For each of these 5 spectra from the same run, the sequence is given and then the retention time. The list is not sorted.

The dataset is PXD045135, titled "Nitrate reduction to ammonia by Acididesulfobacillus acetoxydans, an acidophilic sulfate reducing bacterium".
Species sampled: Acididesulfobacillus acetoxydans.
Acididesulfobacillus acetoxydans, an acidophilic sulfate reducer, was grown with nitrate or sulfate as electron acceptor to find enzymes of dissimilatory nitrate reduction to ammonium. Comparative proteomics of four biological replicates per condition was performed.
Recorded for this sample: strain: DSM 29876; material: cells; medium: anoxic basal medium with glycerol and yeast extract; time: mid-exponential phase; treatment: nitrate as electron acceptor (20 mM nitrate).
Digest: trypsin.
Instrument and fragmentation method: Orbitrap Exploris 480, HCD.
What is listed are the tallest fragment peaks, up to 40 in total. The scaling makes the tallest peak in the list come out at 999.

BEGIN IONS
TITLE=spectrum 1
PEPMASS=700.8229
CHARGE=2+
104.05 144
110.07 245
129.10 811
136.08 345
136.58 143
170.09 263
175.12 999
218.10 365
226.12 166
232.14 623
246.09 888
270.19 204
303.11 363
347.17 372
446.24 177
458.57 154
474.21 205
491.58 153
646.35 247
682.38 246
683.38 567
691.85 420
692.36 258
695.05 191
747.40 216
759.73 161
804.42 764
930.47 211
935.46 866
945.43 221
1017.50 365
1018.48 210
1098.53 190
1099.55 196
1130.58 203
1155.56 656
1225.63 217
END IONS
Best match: NMGYMGTTVVN[Deamidated]GR
Certainty: secure, 99%
Competing matches: -
What each peak is: imm M = 104.05, imm Y = 136.08, y1 = 175.12, a2 = 218.10, y2 = 232.14, b2 = 246.09, b3 = 303.11, y3 = 347.17, y4 = 446.24, y6 = 646.35, y7 = 747.40, y8 = 804.42, y9 = 935.46, y10 = 1098.53, y11 = 1155.56
Retention time: 20.6 min

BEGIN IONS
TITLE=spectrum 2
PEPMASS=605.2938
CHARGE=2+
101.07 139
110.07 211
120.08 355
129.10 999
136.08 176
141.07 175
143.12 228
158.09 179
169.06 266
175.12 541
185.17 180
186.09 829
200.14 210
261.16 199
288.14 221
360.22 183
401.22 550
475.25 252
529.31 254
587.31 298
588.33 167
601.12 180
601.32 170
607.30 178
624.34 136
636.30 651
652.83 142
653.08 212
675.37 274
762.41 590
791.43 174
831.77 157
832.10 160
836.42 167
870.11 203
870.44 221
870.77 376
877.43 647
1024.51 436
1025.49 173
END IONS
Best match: ANFDSSLDVNK
Certainty: secure, 99%
Competing matches: -
What each peak is: imm F = 120.08, y1-H2O = 129.10, a2 = 158.09, b2-NH3 = 169.06, b2 = 186.09, y2 = 261.16, y3 = 360.22, y4 = 475.25, y5 = 588.33, y6 = 675.37, y7 = 762.41, y8 = 877.43, y9 = 1024.51
Retention time: 17.4 min

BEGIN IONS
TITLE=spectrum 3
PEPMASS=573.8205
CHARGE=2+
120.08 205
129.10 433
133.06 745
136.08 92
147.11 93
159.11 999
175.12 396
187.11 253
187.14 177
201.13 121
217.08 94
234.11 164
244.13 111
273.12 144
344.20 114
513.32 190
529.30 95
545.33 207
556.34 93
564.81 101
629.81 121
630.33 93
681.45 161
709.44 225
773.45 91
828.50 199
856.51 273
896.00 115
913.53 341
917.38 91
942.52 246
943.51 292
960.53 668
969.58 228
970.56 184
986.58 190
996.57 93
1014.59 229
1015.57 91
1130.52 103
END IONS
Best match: SVGLRPVFGTN
Certainty: secure, 99%
Competing matches: -
What each peak is: imm F = 120.08, y1 = 133.06, a2 = 159.11, b2 = 187.11, y2-NH3 = 217.08, y2 = 234.11, b3 = 244.13, y3-H2O = 273.12, b5 = 513.32, prec-H2O²⁺ = 564.81, a7 = 681.45, b7 = 709.44, b8 = 856.51, b9 = 913.53, y9-H2O = 942.52, y9-NH3 = 943.51, y9 = 960.53, b10-H2O = 996.57, b10 = 1014.59
Retention time: 23.5 min

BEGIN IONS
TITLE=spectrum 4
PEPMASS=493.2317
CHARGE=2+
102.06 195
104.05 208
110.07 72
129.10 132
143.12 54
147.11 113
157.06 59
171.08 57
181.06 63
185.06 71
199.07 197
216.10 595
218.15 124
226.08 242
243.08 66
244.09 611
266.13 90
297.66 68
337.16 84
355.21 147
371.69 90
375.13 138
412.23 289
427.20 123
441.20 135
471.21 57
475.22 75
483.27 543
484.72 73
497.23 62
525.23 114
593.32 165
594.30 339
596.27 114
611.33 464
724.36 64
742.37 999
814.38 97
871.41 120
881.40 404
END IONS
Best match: NEMQAGHAK
Certainty: secure, 99%
Competing matches: -
What each peak is: imm E = 102.06, imm M = 104.05, imm H = 110.07, y1-H2O = 129.10, y1 = 147.11, a2 = 216.10, y2 = 218.15, b2-H2O = 226.08, b2 = 244.09, int AGH = 266.13, y6-NH3²⁺ = 297.66, int AGHA = 337.16, y3 = 355.21, y7²⁺ = 371.69, b3 = 375.13, y4 = 412.23, y8-H2O²⁺ = 427.20, y5 = 483.27, prec-NH3²⁺ = 484.72, y6-NH3 = 594.30, y6 = 611.33, y7 = 742.37, y8 = 871.41
Retention time: 8.2 min

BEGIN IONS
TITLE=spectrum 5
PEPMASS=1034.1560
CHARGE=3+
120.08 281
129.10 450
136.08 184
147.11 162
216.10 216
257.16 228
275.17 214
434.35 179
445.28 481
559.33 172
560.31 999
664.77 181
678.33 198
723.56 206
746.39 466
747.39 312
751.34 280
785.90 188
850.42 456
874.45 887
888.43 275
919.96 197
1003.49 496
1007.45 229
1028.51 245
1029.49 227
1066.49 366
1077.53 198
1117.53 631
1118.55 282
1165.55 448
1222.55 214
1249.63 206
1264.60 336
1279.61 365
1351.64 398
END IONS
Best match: ATFKDGMVTDVGGINDQSFNEGAWN[Deamidated]GLQK
Certainty: secure, 98%
Competing matches: -
What each peak is: imm F = 120.08, y1-H2O = 129.10, y1 = 147.11, int QS = 216.10, y2-H2O = 257.16, y2 = 275.17, y4 = 445.28, y5 = 560.31, y6 = 746.39, b7 = 751.34, b8 = 850.42, y8 = 874.45, y9 = 1003.49, b10 = 1066.49, y10 = 1117.53, b11 = 1165.55, y11 = 1264.60, b13 = 1279.61, y12 = 1351.64
Retention time: 30.9 min